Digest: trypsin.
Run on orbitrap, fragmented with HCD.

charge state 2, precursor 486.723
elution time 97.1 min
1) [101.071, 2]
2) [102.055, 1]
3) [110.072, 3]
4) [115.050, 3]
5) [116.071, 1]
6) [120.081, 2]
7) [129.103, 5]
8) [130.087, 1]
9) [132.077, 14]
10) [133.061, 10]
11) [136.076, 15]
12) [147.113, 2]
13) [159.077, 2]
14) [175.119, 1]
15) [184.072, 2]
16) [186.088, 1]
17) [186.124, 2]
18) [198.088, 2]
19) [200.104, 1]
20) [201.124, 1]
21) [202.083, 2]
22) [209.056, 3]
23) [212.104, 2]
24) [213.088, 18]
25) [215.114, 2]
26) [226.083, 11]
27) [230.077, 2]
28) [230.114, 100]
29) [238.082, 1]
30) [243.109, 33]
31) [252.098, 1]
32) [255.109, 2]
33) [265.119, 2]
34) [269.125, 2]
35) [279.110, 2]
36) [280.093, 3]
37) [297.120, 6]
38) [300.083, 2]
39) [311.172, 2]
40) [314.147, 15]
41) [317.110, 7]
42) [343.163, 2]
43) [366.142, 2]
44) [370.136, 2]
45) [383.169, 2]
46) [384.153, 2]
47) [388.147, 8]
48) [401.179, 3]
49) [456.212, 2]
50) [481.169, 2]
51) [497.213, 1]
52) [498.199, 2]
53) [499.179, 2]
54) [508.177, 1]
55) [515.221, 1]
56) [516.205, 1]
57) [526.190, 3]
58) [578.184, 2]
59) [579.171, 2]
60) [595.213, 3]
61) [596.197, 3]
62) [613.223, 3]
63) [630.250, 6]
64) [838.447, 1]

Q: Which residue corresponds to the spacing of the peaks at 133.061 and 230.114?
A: The gap amounts to 97.053; the matching residue is proline (P) at residue mass 97.053.

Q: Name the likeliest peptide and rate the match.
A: {"NQASNDLPN": "99%"}

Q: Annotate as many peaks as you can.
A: y(1) 133.061, y(2) 230.114, b(2) 243.109, b(3) 314.147, b(4) 401.179, b(5) 515.221, b(6) 630.250, y(1)-H2O 115.050, y(2)-H2O 212.104, y(2)-NH3 213.088, b(2)-NH3 226.083, b(3)-NH3 297.120, b(4)-H2O 383.169, b(4)-NH3 384.153, b(5)-H2O 497.213, b(5)-NH3 498.199, b(6)-NH3 613.223, a(2) 215.114, int. AS 159.077, int. SN-H2O 184.072, int. QA 200.104, int. SN 202.083, int. ND 230.077, int. SND 317.110, int. NDL 343.163, int. ASND 388.147, imm(Q) 101.071